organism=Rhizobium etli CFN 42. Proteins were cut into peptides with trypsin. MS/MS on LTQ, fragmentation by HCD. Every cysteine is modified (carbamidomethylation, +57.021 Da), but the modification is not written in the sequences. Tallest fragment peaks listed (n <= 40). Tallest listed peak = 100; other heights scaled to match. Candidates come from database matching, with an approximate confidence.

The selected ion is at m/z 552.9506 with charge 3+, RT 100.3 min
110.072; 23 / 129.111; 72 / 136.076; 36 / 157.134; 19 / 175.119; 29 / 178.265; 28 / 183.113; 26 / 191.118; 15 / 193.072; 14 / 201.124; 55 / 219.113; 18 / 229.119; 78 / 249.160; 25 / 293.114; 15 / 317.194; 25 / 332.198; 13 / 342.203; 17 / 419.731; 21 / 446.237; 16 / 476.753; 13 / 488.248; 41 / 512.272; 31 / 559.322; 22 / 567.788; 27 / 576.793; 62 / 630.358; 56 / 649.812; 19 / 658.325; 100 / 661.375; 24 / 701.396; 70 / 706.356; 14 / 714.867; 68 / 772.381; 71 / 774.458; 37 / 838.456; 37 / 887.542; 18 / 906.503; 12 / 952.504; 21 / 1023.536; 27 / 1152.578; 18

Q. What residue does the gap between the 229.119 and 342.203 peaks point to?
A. That is a gap of 113.084, so it matches leucine or isoleucine (L/I) (residue mass 113.084).

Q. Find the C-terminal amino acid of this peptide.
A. It is arginine (R).

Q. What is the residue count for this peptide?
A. 15 residues long.

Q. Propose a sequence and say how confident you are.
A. LDLYEANHAALEAAR
Confidence in the match: almost certain, 99%
Other contenders: none close

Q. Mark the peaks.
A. immonium H 110.072; immonium Y 136.076; y1 175.119; a2 201.124; b2 229.119; int. YE 293.114; y3 317.194; b3 342.203; y8^2 419.731; y4 446.237; y9^2 476.753; y10^2 512.272; y5 559.322; y11-H2O^2 567.788; y11^2 576.793; y6 630.358; y12-NH3^2 649.812; y12^2 658.325; y7 701.396; y13^2 714.867; y14^2 772.381; y8 838.456; y9 952.504; y10 1023.536; y11 1152.578

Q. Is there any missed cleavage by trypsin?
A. Missed sites: 0.

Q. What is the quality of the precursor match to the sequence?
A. The mass error is +2.0 ppm, as the calculated m/z is 552.9495.